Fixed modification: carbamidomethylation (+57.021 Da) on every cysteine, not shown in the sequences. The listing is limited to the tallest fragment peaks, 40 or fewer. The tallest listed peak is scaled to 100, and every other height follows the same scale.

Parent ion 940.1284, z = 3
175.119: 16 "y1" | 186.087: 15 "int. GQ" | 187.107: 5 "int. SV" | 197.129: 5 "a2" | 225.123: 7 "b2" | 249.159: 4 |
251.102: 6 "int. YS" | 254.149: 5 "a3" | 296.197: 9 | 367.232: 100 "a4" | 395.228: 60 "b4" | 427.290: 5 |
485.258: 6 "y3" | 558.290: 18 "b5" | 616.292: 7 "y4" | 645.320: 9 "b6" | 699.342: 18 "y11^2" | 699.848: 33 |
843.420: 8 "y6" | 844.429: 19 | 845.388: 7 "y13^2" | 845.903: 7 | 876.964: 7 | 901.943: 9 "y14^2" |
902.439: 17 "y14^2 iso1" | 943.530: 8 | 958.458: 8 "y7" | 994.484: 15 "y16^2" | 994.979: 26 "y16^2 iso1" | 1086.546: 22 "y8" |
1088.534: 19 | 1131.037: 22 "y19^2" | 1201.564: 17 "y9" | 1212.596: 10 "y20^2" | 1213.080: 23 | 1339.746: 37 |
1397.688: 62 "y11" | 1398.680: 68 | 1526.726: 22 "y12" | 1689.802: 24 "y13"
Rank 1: (pyro)-QLGIYSSVGQLYEPVDKDQVMFYR (0.99)
Modified residues: cyclisation to pyroglutamate on the N-terminus | Formula: C129H192N30O39S | Protein match: Pyruvate dehydrogenase E1 component (aceE, Q59637) | Position in protein: 528-551 | Precursor neutral mass: 2817.363 Da | Order not fixed by the main ion series: Q1-L2, G3-I4, S7-V8, G9-Q10, P14-V15, Q19-V20, F22-Y23

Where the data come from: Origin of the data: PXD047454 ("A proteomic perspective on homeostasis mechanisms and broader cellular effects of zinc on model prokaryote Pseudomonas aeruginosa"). Sample source (organism): Pseudomonas aeruginosa PAO1. Experimental condition: material: cells; medium: M9 minimal medium; time: 16 h (mid-log phase). For digestion, trypsin was used. MS used: Q Exactive.